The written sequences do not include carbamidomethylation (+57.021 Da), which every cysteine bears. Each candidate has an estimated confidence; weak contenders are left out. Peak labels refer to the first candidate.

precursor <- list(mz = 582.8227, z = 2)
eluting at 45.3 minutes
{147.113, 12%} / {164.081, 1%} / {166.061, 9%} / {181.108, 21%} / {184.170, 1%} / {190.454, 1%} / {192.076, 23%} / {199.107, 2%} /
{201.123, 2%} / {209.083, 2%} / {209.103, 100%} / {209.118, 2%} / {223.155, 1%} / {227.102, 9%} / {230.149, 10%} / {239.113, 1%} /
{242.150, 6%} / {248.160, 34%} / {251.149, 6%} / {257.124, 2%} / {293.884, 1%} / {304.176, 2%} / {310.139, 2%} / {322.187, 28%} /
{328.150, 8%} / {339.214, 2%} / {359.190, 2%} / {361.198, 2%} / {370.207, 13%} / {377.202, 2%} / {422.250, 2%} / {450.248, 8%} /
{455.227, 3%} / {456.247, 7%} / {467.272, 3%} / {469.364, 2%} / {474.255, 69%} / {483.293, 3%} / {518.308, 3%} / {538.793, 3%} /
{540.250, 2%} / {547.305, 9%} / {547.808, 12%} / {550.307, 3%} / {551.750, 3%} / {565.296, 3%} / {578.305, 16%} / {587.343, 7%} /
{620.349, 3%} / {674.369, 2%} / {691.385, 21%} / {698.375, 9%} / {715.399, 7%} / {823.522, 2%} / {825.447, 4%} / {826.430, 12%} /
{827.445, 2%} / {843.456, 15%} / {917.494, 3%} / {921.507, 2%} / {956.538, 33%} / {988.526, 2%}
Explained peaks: 147.113 -> y(1) | 181.108 -> a(2) | 199.107 -> int(PE-CO) | 209.103 -> b(2) | 223.155 -> int(HL-CO) | 227.102 -> int(PE) | 230.149 -> y(2)-H2O | 242.150 -> int(LQ) | 248.160 -> y(2) | 251.149 -> int(HL) | 257.124 -> int(QQ) | 304.176 -> b(3)-H2O | 310.139 -> int(PET-H2O) | 322.187 -> b(3) | 328.150 -> int(PET) | 359.190 -> y(3)-H2O | 370.207 -> int(LQQ) | 377.202 -> y(3) | 422.250 -> a(4) | 450.248 -> b(4) | 456.247 -> y(4)-H2O | 474.255 -> y(4) | 483.293 -> int(LQQL) | 538.793 -> y(9)-NH3²⁺ | 547.305 -> y(9)²⁺ | 547.808 -> y(9)²⁺ isotope | 550.307 -> a(5) | 578.305 -> b(5) | 587.343 -> y(5) | 674.369 -> b(6)-NH3 | 691.385 -> b(6) | 698.375 -> y(6)-NH3 | 715.399 -> y(6) | 825.447 -> y(7)-H2O | 826.430 -> y(7)-NH3 | 843.456 -> y(7) | 917.494 -> b(8) | 956.538 -> y(8)
Top candidate: AHLQQLPETK
How sure: firm
Next best: none in contention
Mods: none | Formula: C51H85N15O16 | Calculated monoisotopic mass: 1163.6299 Da | Precursor error: +0.8 ppm | Intensity explained: 86% | Cleavages seen: 9 of 9 | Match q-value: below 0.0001 | Protein match: Uncharacterized protein (Bd2852, Q6MJC8) | Taxon: Bdellovibrio bacteriovorus | Observed mass: 1163.631 Da

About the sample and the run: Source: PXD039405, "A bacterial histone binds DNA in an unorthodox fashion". Sample conditions: organism: Bdellovibrio bacteriovorus; material: cells; extract: whole cell extract; method: Q Exactive, HCD, 120 min gradient. enzyme=trypsin. Fragment ions were generated by HCD.